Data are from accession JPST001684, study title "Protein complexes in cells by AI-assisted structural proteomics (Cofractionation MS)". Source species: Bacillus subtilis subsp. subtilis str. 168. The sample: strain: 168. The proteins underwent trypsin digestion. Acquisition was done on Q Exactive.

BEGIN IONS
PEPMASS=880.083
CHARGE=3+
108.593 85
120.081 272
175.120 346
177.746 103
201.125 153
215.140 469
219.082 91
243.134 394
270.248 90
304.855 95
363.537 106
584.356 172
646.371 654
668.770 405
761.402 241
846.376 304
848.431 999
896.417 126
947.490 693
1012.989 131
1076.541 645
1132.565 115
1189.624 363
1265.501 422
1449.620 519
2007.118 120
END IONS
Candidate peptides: {"IENQEGVDNIDAILEVSDGLMVAR, carrying a calcium ion in place of two protons (+37.947 Da) at an undetermined site": "tentative"}
Measured neutral mass: 2637.227 Da
Fragment matches:
ion	m/z
y1	175.12
y6	646.37
y7	761.40
y8	848.43
y9	947.49
y10	1076.54
y11	1189.62
y19++	1012.99
b2	243.13
b11	1265.50
b13	1449.62
a2	215.14